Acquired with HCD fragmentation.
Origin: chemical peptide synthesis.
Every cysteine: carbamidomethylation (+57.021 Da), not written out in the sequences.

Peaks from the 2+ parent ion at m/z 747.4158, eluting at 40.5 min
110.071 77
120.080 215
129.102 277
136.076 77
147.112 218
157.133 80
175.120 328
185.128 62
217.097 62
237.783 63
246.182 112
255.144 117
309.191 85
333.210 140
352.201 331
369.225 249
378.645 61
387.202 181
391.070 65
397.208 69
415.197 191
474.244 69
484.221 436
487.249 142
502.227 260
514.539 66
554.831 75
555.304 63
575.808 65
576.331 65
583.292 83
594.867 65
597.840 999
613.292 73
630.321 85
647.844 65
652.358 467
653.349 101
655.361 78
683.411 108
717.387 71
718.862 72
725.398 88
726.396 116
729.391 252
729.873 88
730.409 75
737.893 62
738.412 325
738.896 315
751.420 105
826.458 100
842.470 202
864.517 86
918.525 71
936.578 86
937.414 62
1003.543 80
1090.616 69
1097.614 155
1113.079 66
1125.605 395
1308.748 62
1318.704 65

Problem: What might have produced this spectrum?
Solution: ALDSSRLVPWPPR (0.99)

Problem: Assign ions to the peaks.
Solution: y_1+ = 175.120, y_3+ = 369.225, y_4+ = 555.304, y_5+ = 652.358, y_6+ = 751.420, y_7+ = 864.517, y_10++ = 597.840, y_11++ = 655.361, b_2+ = 185.128, b_6+ = 630.321, b_8+ = 842.470, b_10+ = 1125.605, y_2-NH3+ = 255.144, y_3-NH3+ = 352.201, y_9-NH3+ = 1090.616, b_6-NH3+ = 613.292, b_7-H2O+ = 725.398, a_2+ = 157.133, a_10+ = 1097.614, precursor-H2O++ = 738.412, precursor-NH3++ = 738.896

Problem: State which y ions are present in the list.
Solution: y1, y3, y4, y5, y6, y7, y10 and y11.

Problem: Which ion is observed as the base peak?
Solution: The peak at m/z 597.840 comes from y_10++, that is, the last 10 residues (SSRLVPWPPR), charge 2+.

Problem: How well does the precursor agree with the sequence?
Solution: The expected m/z is 747.4148, making the error +1.3 ppm.